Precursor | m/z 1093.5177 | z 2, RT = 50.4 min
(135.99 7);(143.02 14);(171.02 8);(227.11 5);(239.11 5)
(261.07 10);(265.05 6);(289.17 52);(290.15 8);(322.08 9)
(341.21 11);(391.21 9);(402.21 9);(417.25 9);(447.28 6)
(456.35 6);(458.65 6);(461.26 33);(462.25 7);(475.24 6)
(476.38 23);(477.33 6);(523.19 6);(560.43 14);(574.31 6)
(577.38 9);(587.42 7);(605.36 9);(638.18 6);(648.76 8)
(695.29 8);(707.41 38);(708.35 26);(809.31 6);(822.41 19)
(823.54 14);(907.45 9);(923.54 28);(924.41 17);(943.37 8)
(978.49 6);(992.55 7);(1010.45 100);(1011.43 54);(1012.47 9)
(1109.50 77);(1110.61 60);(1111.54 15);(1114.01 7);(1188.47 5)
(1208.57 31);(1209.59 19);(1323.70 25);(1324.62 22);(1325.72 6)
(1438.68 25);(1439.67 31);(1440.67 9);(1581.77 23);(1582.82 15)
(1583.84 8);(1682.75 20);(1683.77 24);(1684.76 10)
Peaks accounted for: 1010.45 = y9, 1109.50 = y10, 1110.61 = y10 isotope, 1011.43 = y9 isotope, 1208.57 = y11, 923.54 = y8 or y16^2+, 1323.70 = y12, 1683.77 = y15 isotope, 1581.77 = y14, 476.38 = a5, 1324.62 = y12 isotope, 1682.75 = y15, 1209.59 = y11 isotope, 1582.82 = y14 isotope, 143.02 = a2, 341.21 = b4, 605.36 = b6, 577.38 = a6, 417.25 = y4-NH3, 171.02 = b2, 135.99 = Y immonium, 587.42 = b6-H2O, 992.55 = y9-H2O, 809.31 = y7, 978.49 = b9
Interpretation: GILGYTEEDVVSNDFLGDSR [99%]
Modified residues: none
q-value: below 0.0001
Measured neutral mass: 2185.021 Da
Residues the ladder does not order: G1-I2, L3-G4, S12-N13, D14-R20

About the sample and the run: Biological source: Arabidopsis thaliana. Recorded for this sample: treatment: CLE45 peptide; material: roots; dose: 20 nM; time: 3 h treatment; extract: anti-GFP immunoprecipitate, gel lane 15-250 kDa. Protease: trypsin. Spectra were acquired on Orbitrap Fusion. Fragment tolerance: 0.5 m/z.